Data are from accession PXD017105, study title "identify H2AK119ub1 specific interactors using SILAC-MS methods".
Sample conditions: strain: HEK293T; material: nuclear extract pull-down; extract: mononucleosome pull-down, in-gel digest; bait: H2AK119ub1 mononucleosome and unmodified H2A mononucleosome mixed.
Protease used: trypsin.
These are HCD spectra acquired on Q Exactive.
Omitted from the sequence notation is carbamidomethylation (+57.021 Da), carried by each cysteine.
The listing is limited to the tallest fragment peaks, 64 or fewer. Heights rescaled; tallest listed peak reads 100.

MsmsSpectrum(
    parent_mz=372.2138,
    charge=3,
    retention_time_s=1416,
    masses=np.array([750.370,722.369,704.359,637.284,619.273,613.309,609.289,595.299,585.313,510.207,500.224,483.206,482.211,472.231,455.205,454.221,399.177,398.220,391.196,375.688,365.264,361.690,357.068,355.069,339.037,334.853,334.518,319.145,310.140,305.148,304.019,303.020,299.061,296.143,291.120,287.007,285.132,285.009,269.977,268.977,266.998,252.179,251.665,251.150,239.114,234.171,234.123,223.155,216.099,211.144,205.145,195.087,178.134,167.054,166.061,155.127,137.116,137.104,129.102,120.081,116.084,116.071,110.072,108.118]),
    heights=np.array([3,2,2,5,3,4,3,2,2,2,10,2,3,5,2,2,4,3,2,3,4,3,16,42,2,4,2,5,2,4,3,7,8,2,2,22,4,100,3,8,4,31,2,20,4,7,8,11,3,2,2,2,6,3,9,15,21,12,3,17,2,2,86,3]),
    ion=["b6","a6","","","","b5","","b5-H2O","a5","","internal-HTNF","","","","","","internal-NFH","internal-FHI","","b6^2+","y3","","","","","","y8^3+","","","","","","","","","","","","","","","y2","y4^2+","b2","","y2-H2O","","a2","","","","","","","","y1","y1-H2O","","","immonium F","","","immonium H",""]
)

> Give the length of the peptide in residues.
9 residues.

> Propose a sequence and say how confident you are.
LHTNFHIPK(+8) (high, 98%)